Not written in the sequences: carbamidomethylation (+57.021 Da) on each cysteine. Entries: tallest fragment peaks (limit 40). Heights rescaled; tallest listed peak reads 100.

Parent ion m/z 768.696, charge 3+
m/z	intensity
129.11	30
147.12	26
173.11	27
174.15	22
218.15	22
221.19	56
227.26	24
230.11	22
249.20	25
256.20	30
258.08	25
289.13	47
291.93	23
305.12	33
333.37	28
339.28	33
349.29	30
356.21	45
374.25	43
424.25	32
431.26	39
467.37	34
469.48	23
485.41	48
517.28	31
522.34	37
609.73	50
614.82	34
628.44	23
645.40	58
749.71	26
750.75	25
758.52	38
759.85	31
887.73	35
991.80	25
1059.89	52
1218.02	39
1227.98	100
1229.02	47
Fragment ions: y1 at 147.12, y3 at 333.37, y5 at 517.28, y6 at 645.40, y7 at 758.52, y8 at 887.73, y10 at 1059.89, y12 at 1227.98, y12²⁺ at 614.82, b2 at 305.12, b4 at 522.34, y1-H2O at 129.11, y6-NH3 at 628.44, y20-H2O²⁺ at 991.80, y12 13C at 1229.02
Proposed peptide: (ac)-MMCGAPSATQPATAEIQAIADK
Probability: 0.99
PTMs: acetylation on the N-terminus
Molecular formula: C95H158N26O34S3
Theoretical neutral mass: 2303.0596 Da
Matched intensity: 42%
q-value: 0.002
Stretches of unproven order: M1-M2, C3-G4, A5-Q10, P11-A12, T13-A14, A18-I19, A20-D21

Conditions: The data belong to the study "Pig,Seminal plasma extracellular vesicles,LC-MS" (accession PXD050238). The biological source of the sample is Sus scrofa domesticus. Sample details: strain: Yorkshire; material: seminal plasma extracellular vesicles; extract: ultracentrifugation-isolated vesicles, urea lysis, FASP trypsin digest. Digestion: trypsin. Precursors were fragmented using HCD; instrument: Orbitrap Fusion. Low-resolution MS/MS; allow 0.5 m/z on fragment masses.